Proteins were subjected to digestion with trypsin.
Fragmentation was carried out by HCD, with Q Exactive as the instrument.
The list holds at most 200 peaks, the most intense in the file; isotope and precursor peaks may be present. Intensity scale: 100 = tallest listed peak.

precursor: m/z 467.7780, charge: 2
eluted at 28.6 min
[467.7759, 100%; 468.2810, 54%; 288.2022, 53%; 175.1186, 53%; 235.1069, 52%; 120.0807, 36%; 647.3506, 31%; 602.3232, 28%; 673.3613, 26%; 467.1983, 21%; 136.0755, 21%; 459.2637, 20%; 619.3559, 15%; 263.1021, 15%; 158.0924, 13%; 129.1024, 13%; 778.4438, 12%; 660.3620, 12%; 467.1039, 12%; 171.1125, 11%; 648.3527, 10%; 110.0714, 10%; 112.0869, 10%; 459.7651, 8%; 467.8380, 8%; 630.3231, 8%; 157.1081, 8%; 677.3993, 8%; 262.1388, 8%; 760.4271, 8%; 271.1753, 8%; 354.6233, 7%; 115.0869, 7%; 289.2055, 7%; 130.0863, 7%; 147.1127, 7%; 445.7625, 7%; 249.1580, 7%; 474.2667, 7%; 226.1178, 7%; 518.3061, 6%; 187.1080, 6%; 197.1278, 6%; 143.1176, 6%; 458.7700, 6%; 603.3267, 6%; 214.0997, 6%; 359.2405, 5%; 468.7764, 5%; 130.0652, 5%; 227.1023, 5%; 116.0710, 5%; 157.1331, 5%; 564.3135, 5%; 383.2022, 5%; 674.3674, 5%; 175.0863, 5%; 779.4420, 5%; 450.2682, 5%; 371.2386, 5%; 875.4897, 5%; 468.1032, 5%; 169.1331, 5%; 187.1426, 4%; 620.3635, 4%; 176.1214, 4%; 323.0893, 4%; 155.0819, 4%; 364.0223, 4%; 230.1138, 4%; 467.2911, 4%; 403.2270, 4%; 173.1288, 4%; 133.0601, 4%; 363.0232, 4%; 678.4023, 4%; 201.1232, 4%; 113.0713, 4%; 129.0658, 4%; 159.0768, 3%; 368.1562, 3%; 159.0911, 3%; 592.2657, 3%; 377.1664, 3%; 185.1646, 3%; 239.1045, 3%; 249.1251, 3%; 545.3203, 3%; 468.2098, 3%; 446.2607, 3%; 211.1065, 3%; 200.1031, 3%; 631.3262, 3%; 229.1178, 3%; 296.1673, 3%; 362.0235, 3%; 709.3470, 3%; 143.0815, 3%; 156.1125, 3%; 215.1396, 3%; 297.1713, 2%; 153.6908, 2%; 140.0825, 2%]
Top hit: RTIFELR
Certainty: 0.99
Cleavages seen: 6 of 6
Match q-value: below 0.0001
Measured neutral mass: 933.541 Da
Residues whose order the peaks leave open: none
Ion assignments: 112.0869 [immonium R-NH3] | 120.0807 [immonium F] | 157.1081 [y1-H2O] | 158.0924 [y1-NH3] | 175.1186 [y1] | 176.1214 [y1 13C] | 271.1753 [y2-NH3] | 288.2022 [y2] | 289.2055 [y2 13C] | 371.2386 [b3] | 458.7700 [prec-H2O++] | 459.2637 [prec-NH3++] | 459.7651 [prec-NH3++ 13C] | 467.7759 [prec++] | 518.3061 [b4] | 564.3135 [y4] | 619.3559 [a5] | 620.3635 [a5 13C] | 630.3231 [b5-NH3] | 631.3262 [b5-NH3 13C] | 647.3506 [b5] | 648.3527 [b5 13C] | 660.3620 [y5-NH3] | 677.3993 [y5] | 678.4023 [y5 13C] | 760.4271 [b6] | 778.4438 [y6] | 779.4420 [y6 13C]